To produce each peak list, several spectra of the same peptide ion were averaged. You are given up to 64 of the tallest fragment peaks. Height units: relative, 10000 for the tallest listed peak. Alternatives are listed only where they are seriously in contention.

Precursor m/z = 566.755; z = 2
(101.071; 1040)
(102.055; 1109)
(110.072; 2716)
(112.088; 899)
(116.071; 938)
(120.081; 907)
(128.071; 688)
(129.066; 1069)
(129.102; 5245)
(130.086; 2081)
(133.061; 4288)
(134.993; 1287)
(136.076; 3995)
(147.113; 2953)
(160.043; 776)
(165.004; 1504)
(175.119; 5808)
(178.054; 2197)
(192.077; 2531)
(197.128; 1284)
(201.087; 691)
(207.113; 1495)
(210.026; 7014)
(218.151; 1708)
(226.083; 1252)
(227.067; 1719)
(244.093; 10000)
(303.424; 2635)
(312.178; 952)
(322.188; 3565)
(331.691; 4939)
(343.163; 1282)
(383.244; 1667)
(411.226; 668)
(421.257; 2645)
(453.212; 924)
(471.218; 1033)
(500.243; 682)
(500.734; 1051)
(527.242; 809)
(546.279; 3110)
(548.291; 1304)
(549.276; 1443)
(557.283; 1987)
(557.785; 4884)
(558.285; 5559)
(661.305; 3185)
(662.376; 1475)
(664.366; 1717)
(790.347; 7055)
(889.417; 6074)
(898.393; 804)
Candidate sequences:
- DQVEDYAHR, probability 99%
Modifications: none; Formula: C47H69N15O18; Theoretical neutral mass: 1131.4945 Da; Residues the ladder does not order: D1-Q2, Y6-A7
Marked peaks: imm Q = 101.071, imm E = 102.055, imm H = 110.072, imm R-NH3 = 112.088, imm Y = 136.076, y1 = 175.119, b2-H2O = 226.083, b2-NH3 = 227.067, b2 = 244.093, y2 = 312.178, b3 = 343.163, y8-NH3++ = 500.734, y4 = 546.279, y5 = 661.305, y6 = 790.347, y7 = 889.417

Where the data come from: The specimen is from Escherichia coli. The spectra were recorded with HCD fragmentation.